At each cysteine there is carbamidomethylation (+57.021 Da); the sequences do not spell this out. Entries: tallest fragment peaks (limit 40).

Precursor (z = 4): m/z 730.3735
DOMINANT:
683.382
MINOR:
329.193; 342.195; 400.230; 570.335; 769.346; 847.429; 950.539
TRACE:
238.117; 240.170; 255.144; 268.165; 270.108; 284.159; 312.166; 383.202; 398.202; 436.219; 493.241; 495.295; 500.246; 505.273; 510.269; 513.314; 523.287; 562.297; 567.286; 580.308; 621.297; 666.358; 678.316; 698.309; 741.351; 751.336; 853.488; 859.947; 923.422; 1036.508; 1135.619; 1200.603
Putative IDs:
- GPTGPIGPP[Oxidation]GPAGQPGDKGEGGAPGLP[Oxidation]GIAGPR (35%)
- something else (65%)
Assignments: 238.117 -> b3-H2O, 255.144 -> y2-NH3, 268.165 -> int GPI, 270.108 -> int PGD, 284.159 -> int GLP[Oxidation], 312.166 -> y3-NH3, 329.193 -> y3, 342.195 -> y7^2, 383.202 -> y4-NH3, 398.202 -> int PGDK, 400.230 -> y4, 436.219 -> int PP[Oxidation]GPA, 493.241 -> int PP[Oxidation]GPAG, 495.295 -> a6, 505.273 -> b6-H2O, 513.314 -> y5, 523.287 -> b6, 562.297 -> b7-H2O, 570.335 -> y6, 580.308 -> b7, 666.358 -> y7-NH3, 683.382 -> y7, 847.429 -> b10, 853.488 -> y9, 859.947 -> y19^2, 950.539 -> y10, 1135.619 -> y13, 1200.603 -> b14

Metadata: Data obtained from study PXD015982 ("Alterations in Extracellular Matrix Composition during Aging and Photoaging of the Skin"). The sample material stems from Homo sapiens. The study examines how intrinsic aging and photoaging change the proteomic composition of the human dermal extracellular matrix. Skin from six donors in two groups (likely young and aged) was sampled at the hip, the inner arm (sun-protected) and the forearm (sun-exposed). Each sample was split into sequential cellular, soluble ECM and insoluble ECM fractions, which were analysed separately. Cryo-milled skin was extracted step-wise into a cellular fraction (NaCl/CHAPS), a soluble ECM fraction (chaotrope) and an insoluble ECM fraction (CNBr digest). Each fraction was digested by FASP with trypsin and analysed by nanoLC C18 120-min gradient on an LTQ Orbitrap Velos with top-20 CID. Experimental condition: material: skin, forearm (sun-exposed); extract: insoluble ECM fraction (CNBr digest). Peptides were generated by digestion with trypsin. Tandem mass spectra were obtained on LTQ Orbitrap Velos by means of HCD fragmentation.